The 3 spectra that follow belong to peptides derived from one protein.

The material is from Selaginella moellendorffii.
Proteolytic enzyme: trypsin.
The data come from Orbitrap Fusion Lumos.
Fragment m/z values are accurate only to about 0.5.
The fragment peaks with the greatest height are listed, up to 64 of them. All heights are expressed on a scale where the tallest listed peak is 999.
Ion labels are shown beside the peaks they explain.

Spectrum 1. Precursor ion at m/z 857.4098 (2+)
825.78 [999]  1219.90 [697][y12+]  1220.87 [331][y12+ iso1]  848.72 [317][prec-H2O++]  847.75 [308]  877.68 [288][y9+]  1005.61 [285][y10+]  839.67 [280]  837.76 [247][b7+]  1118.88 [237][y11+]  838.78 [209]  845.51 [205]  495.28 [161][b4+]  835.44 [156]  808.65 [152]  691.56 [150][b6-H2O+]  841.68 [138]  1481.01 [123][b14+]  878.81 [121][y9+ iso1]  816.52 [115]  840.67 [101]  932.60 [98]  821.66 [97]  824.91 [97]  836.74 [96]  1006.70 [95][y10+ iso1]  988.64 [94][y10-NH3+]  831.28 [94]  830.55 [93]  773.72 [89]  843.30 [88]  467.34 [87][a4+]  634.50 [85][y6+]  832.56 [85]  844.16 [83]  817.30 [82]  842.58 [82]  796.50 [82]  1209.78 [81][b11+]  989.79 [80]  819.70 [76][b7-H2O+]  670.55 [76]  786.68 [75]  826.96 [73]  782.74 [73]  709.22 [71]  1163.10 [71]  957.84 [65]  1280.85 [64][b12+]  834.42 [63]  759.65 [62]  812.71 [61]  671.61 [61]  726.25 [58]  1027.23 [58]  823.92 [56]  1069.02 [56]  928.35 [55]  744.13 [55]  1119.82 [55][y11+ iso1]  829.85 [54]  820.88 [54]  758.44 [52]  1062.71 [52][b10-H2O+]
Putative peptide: [Gln->pyro-Glu]-QM[Oxidation]HVTLQGSVEAAESK
Conf.: 99%
Runners-up: none

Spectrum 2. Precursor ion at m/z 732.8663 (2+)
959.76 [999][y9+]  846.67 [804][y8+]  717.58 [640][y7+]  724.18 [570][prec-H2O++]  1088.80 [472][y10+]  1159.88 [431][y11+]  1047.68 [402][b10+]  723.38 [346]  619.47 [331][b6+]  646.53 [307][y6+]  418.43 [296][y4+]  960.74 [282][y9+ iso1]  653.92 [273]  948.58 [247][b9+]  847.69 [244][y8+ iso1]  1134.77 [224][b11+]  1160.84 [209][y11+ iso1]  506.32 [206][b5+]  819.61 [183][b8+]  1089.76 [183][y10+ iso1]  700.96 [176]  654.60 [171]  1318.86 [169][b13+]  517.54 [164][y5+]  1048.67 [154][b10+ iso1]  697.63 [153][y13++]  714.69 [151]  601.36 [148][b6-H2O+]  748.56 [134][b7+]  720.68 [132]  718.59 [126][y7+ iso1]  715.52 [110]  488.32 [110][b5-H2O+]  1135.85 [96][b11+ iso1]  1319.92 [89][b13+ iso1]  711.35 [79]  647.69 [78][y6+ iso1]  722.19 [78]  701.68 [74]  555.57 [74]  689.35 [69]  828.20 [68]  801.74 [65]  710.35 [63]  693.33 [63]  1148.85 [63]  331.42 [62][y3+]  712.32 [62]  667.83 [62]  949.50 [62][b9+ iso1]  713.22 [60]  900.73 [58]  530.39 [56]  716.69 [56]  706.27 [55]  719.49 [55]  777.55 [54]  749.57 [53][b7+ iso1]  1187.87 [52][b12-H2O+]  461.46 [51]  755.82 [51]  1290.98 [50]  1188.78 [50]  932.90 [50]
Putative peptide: ASM[Oxidation]AELEAEVSALK
Conf.: 99%
Runners-up: none

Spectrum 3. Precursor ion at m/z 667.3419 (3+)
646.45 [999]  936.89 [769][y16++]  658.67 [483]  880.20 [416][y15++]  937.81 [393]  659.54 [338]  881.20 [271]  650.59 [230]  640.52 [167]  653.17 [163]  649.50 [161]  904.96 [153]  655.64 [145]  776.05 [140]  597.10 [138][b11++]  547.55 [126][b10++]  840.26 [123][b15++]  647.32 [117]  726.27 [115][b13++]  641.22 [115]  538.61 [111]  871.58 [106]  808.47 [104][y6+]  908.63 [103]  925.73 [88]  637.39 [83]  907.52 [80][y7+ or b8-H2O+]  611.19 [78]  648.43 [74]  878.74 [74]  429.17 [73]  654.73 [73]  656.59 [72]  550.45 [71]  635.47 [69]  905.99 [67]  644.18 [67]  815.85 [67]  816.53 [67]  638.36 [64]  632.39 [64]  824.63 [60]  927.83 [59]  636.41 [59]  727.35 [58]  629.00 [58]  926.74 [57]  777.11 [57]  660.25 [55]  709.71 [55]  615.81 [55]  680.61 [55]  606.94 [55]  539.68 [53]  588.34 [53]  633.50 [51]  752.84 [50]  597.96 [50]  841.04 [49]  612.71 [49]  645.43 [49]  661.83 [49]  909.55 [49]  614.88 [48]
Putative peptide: KLETRPAEPAVEEVEM[Oxidation]R
Conf.: 99%
Runners-up: none

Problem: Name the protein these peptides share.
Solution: Uncharacterized protein (SELMODRAFT_425597, D8STM0).

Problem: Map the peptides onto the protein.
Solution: ASMAELEAEVSALK (280-293), QMHVTLQGSVEAAESK (666-681), KLETRPAEPAVEEVEMR (980-996).

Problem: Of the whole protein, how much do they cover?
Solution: Sequence coverage is 4% (47 of 1070 residues).